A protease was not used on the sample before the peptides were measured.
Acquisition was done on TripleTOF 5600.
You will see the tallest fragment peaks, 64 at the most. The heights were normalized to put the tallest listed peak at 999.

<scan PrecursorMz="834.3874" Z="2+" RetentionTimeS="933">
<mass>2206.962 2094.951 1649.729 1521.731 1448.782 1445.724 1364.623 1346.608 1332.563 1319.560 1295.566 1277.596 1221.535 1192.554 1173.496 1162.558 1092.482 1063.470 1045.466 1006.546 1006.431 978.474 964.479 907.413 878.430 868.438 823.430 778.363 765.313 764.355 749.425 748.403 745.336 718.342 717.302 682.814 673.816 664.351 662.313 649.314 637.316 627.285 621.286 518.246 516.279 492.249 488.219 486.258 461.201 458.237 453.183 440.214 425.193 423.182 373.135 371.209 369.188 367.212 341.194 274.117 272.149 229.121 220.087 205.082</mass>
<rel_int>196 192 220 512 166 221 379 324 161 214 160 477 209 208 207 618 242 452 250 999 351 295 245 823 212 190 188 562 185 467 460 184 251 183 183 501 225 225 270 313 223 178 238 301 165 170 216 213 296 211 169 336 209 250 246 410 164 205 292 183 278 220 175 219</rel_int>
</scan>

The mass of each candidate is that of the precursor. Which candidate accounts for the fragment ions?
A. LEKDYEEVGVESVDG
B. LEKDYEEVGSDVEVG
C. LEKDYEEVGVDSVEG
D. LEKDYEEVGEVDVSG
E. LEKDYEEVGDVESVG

Candidate C: LEKDYEEVGVDSVEG. Counting the matched b and y ions gives 7 for A, 9 for B, 11 for C, 7 for D and 7 for E.

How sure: firm, 99%
Peak labels: 205.08 = y2; 662.31 = y7; 486.26 = b4; 649.31 = b5; 778.36 = b6; 907.41 = b7; 1063.47 = b9; 1162.56 = b10; 1277.60 = b11; 1364.62 = b12; 682.81 = b12++; 1045.47 = b9-H2O; 1346.61 = b12-H2O; 673.82 = b12-H2O++